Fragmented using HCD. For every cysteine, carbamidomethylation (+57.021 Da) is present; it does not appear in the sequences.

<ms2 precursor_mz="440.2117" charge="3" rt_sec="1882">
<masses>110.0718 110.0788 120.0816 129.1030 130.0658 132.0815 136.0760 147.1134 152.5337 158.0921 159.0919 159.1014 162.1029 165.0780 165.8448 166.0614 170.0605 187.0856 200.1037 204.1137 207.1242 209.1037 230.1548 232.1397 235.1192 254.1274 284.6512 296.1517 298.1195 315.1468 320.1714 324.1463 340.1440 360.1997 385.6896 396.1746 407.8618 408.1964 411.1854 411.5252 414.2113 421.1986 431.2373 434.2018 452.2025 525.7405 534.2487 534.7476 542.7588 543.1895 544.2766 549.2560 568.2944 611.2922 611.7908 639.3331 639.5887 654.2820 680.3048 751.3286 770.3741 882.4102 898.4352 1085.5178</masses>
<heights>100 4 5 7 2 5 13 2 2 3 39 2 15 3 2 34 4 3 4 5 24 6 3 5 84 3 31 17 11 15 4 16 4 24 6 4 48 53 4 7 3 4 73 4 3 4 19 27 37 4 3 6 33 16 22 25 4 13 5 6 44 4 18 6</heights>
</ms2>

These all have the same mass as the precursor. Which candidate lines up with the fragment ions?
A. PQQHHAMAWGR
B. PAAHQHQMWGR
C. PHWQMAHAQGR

Candidate C. Series b and y, matched ions: 2 for A, 5 for B and 17 for C.

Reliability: firm, 99%
Marked peaks: [(110.0718, "imm(H)"), (158.0921, "y1-17"), (159.0919, "imm(W)"), (200.1037, "internal AQ"), (207.1242, "a2"), (209.1037, "internal AH"), (232.1397, "y2"), (235.1192, "b2"), (284.6512, "y5(2+)"), (296.1517, "internal HW-28"), (315.1468, "internal WQ"), (320.1714, "y6(2+)"), (324.1463, "internal HW"), (340.1440, "internal MAH"), (360.1997, "y3"), (385.6896, "y7(2+)"), (407.8618, "y10(3+)"), (408.1964, "internal AHAQ"), (414.2113, "y4-17"), (421.1986, "b3"), (431.2373, "y4"), (452.2025, "internal HWQ"), (534.2487, "y9-17(2+)"), (542.7588, "y9(2+)"), (549.2560, "b4"), (568.2944, "y5"), (611.2922, "y10(2+)"), (611.7908, "y10(2+) isotope"), (639.3331, "y6"), (680.3048, "b5"), (751.3286, "b6"), (770.3741, "y7"), (898.4352, "y8")]